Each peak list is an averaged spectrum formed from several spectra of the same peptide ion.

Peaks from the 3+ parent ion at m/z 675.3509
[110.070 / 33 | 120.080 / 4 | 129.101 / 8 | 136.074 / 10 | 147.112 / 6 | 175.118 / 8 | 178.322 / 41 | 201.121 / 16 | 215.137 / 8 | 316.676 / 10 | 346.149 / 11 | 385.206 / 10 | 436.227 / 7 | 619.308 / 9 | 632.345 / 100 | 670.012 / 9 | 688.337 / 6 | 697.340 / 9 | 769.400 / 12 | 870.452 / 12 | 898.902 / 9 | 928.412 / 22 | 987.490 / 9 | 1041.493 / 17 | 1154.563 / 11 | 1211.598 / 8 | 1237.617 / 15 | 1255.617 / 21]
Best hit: PAMLRDDEILTHPVFNR (90%)
Calculated monoisotopic mass: 2023.0309 Da
Intensity explained: 69%
Protein: Glycine dehydrogenase (decarboxylating) (gcvP, P33195)
Location: 465-481
Stretches of unproven order: P1-E8, P13-V14, F15-N16
Labelled peaks:
110.070,immonium H
120.080,immonium F
175.118,y1
215.137,LT internal
316.676,y5++
385.206,y6++
436.227,y3
619.308,b11-H2O++
632.345,y5
688.337,b12-NH3++
769.400,y6
870.452,y7
928.412,b8
1041.493,b9
1154.563,b10
1237.617,b11-H2O
1255.617,b11

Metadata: Sample source (organism): Escherichia coli. Fragmented by HCD.